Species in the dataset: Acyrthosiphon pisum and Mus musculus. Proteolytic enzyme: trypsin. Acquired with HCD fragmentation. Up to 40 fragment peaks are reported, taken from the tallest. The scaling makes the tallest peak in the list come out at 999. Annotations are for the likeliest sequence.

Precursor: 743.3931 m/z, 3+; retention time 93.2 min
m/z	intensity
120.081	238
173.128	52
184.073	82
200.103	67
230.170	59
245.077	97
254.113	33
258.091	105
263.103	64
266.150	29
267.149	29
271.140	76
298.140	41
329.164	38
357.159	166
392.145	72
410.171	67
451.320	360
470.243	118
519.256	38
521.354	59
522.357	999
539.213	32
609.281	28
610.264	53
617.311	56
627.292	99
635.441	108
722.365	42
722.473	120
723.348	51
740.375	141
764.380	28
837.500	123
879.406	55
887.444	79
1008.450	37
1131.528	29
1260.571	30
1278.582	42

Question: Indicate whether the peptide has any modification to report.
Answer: Yes. On the peptide: carbamidomethylation on C5 and a TMTpro tag on K17.

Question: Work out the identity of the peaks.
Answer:
m/z 451.320: y1 +K[TMTpro]
m/z 522.357: y2 +A
m/z 635.441: y3 +I
m/z 722.473: y4 +S
m/z 837.500: y5 +D
m/z 200.103: b2 +QA
m/z 271.140: b3 +A
m/z 627.292: b6 +PC[Carbamidomethyl]V
m/z 740.375: b7 +L
m/z 887.444: b8 +F
m/z 1278.582: b11 +FDE
m/z 254.113: b3-NH3
m/z 609.281: b6-H2O
m/z 610.264: b6-NH3
m/z 722.365: b7-H2O
m/z 723.348: b7-NH3
m/z 1131.528: b10-H2O
m/z 1260.571: b11-H2O
m/z 245.077: internal DE
m/z 258.091: internal PC[Carbamidomethyl]
m/z 263.103: internal FD
m/z 357.159: internal PC[Carbamidomethyl]V
m/z 392.145: internal FDE
m/z 410.171: internal FFD
m/z 470.243: internal PC[Carbamidomethyl]VL
m/z 539.213: internal FFDE
m/z 617.311: internal PC[Carbamidomethyl]VLF
m/z 764.380: internal PC[Carbamidomethyl]VLFF
m/z 120.081: imm(F)

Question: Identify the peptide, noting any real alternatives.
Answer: QAAPC[Carbamidomethyl]VLFFDELDSIAK[TMTpro] - 99%